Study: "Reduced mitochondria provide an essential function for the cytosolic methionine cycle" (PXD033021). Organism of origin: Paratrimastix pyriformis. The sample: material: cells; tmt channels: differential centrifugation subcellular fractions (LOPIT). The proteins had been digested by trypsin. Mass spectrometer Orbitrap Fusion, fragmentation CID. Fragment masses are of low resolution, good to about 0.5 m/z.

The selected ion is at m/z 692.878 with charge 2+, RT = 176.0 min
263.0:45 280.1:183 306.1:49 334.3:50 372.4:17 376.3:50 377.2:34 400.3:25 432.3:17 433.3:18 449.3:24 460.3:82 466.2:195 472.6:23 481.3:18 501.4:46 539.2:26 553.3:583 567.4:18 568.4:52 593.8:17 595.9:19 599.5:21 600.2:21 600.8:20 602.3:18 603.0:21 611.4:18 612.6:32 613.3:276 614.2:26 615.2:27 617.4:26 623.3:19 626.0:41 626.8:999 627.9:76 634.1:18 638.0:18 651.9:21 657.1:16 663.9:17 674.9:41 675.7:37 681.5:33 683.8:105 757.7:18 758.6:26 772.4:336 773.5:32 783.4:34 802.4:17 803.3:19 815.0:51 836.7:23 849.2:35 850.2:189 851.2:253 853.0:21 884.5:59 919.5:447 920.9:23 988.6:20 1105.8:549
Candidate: (+229.16)-GLTTGLFWFN
Reliability: 99%
Elemental formula: C65[13C]4H98N13[15N]O16 | Matched intensity: 42% | Backbone bonds with an ion: 6 of 9 | Residues the ladder does not order: G1-L2, G5-L6, F9-N10
Assigned peaks: y2 = 280.1, y3 = 466.2, y4 = 613.3, y6 = 783.4, y7 = 884.5, b2 = 400.3, b3 = 501.4, b6 = 772.4, b7 = 919.5, b8 = 1105.8, y2-NH3 = 263.0, y3-NH3 = 449.3, parent-H2O(2+) = 683.8, y4 M+1 = 614.2, b6 M+1 = 773.5